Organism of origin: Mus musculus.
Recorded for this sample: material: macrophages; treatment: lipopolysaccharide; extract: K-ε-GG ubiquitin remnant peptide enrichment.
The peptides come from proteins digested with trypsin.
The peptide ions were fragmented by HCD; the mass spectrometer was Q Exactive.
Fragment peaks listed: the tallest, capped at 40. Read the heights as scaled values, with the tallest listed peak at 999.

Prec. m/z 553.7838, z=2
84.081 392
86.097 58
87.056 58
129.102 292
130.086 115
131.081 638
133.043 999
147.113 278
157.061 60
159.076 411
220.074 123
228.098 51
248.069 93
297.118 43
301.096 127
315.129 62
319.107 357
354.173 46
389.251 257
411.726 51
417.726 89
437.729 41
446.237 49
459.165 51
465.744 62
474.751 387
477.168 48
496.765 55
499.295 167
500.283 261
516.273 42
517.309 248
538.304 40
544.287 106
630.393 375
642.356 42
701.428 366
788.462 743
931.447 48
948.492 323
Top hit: SAC[Carbamidomethyl]SAIQK[GG]K [high, 99%]
Chemical formula: C44H79N15O16S; Calculated monoisotopic mass: 1105.5550 Da; Explained intensity: 88%; Backbone bonds with an ion: 7 of 8; Source protein: von Willebrand factor A domain-containing protein 5A (Vwa5a, Q99KC8); Location: 657-665; Stretches of unproven order: S1-A2
Ion assignments:
ion	m/z
y1	147.113
y2	389.251
y3	517.309
y4	630.393
y5	701.428
y6	788.462
y7	948.492
y7^2+	474.751
b2	159.076
b3	319.107
y1-H2O	129.102
y1-NH3	130.086
y3-H2O	499.295
y3-NH3	500.283
y7-H2O^2+	465.744
b3-H2O	301.096
b5-H2O	459.165
a2	131.081
internal C[Carbamidomethyl]S-CO	220.074
internal C[Carbamidomethyl]S	248.069
immonium K-NH3	84.081
immonium L/I	86.097
immonium C(cam)	133.043